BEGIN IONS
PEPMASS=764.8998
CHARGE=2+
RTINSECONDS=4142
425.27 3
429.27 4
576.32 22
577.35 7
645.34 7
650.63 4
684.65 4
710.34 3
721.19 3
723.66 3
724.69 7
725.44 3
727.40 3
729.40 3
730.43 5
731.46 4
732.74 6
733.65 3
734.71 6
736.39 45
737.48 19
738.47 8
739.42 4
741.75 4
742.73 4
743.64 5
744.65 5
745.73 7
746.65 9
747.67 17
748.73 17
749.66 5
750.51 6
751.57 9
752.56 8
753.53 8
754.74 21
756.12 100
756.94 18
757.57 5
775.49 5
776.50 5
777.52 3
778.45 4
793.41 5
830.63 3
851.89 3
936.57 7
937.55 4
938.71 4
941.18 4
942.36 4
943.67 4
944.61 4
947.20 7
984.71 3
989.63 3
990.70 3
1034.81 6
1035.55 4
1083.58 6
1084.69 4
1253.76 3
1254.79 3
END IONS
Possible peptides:
- QFGIM[Oxidation]SIPTLMFK: 0.90
Modified residues: oxidation on M5
Error: +1.4 ppm
Share of listed intensity explained: 45%
Bonds covered: 5 of 12
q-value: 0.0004
Neutral mass: 1527.785 Da
Residues the ladder does not order: Q1-F2, G3-I4, S6-I7, P8-L10, M11-K13
Annotated peaks:
precursor-H2O^2: 756.12
y6: 736.39
b5-NH3: 576.32
y6 13C: 737.48
y8: 936.57
b5-NH3 13C: 577.35
y9: 1083.58
b7: 793.41
b7-H2O: 775.49
y9 13C: 1084.69
y8 13C: 937.55
b4-NH3: 429.27
y11: 1253.76
y3: 425.27
y11 13C: 1254.79

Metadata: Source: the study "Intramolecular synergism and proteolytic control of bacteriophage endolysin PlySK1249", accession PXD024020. The study covers Streptococcus agalactiae FSL S3-026 and Streptococcus dysgalactiae subsp. equisimilis SK1249. Protease used: trypsin. Low-resolution MS/MS; allow 0.5 m/z on fragment masses.